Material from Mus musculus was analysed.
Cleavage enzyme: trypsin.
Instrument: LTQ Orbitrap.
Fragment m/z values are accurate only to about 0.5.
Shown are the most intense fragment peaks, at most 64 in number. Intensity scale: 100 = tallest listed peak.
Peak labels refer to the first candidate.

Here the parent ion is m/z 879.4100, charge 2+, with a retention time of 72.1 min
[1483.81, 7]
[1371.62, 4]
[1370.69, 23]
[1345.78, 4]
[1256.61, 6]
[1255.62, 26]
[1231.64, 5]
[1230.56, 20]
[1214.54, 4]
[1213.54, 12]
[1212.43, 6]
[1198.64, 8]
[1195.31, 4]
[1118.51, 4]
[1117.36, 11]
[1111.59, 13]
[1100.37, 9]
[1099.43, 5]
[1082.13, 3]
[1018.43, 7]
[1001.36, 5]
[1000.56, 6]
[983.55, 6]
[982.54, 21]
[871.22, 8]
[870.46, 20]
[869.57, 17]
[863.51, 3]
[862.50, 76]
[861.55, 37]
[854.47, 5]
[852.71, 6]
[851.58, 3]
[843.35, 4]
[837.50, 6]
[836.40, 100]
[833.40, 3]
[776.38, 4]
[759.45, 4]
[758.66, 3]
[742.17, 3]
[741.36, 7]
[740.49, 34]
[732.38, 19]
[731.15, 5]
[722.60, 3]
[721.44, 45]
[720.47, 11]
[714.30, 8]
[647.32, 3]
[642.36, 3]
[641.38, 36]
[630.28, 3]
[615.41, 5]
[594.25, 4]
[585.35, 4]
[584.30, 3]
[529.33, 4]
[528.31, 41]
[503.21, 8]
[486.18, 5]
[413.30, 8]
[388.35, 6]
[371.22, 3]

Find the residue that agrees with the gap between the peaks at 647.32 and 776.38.
The distance between the peaks is 129.06, which fits the residue mass of glutamate (E), 129.04.

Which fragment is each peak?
{"413.30": "y3", "528.31": "y4", "641.38": "y5", "740.49": "y6", "869.57": "y7", "982.54": "y8", "1111.59": "y9", "1198.64": "y10", "1255.62": "y11", "1370.69": "y12", "1483.81": "y13", "503.21": "b4", "647.32": "b6", "776.38": "b7", "1018.43": "b9", "1117.36": "b10", "1230.56": "b11", "371.22": "b3-17", "486.18": "b4-17", "630.28": "b6-17", "1000.56": "b9-18", "1099.43": "b10-18", "1100.37": "b10-17", "1213.54": "b11-17", "870.46": "p-18(2+)", "529.33": "y4+i", "642.36": "y5+i", "741.36": "y6+i", "983.55": "y8+i", "1118.51": "b10+i", "1214.54": "b11-17+i", "1231.64": "b11+i", "1256.61": "y11+i", "1371.62": "y12+i"}

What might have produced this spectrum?
1. C[Carbamidomethyl]NLDGSELEVIDTMR[Label:13C(6)]	secure

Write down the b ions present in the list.
b4, b6, b7, b9, b10 and b11.

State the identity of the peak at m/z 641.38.
The identity of the m/z 641.38 peak is y5: the last 5 residues (IDTMR), charge 1+.